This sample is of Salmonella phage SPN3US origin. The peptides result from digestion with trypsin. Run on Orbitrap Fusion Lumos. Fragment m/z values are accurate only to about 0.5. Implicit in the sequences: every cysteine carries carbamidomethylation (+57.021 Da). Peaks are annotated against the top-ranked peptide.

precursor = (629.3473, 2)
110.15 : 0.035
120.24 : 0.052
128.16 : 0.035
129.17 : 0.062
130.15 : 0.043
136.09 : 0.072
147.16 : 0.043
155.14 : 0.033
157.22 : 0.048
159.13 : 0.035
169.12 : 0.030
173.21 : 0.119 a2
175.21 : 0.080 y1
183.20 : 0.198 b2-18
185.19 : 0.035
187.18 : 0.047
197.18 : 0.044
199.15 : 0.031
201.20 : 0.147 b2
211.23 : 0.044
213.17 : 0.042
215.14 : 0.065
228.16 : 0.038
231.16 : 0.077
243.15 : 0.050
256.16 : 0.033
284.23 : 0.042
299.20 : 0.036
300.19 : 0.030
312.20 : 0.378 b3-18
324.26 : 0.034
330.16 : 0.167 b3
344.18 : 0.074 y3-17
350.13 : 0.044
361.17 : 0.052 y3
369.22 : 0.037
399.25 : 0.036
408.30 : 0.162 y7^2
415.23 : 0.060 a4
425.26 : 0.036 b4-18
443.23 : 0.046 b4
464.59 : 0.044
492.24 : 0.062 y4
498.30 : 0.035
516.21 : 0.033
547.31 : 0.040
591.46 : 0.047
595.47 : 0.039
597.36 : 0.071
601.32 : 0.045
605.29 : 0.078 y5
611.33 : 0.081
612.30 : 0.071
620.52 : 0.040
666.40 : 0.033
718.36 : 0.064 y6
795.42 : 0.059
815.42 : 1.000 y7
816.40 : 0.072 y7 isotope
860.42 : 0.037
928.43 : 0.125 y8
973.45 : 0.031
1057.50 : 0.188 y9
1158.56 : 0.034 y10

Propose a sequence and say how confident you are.
1) VTELPLLMGER (0.99)

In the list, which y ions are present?
y1, y3, y4, y5, y6, y7, y8, y9 and y10.

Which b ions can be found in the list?
b2, b3 and b4.